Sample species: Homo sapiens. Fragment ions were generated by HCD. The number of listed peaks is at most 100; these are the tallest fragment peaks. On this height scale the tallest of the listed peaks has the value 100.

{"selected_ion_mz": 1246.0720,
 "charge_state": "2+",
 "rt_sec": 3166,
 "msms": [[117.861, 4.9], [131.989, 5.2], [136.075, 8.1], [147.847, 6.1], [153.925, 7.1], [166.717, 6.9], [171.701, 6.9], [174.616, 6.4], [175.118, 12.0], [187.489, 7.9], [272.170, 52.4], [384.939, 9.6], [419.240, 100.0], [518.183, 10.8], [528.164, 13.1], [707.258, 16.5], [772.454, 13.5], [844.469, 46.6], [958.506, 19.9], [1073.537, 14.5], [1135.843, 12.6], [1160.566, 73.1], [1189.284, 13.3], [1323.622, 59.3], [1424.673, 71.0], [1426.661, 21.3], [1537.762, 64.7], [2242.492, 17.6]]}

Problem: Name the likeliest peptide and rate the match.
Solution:
1) DENGFDYLLTYSDNPQTVFPR, high

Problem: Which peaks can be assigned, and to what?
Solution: 175.118 y1, 272.170 y2, 419.240 y3, 844.469 y7, 958.506 y8, 1073.537 y9, 1160.566 y10, 1323.622 y11, 1424.673 y12, 1537.762 y13, 136.075 imm Y

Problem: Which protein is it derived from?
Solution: StAR-related lipid transfer protein 7, mitochondrial (STARD7, Q9NQZ5), residues 280 to 300.

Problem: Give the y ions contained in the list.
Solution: y1, y2, y3, y7, y8, y9, y10, y11, y12 and y13.

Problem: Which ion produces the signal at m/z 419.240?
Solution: The ion at m/z 419.240 is y3, corresponding to the last 3 residues (FPR), charge 1+.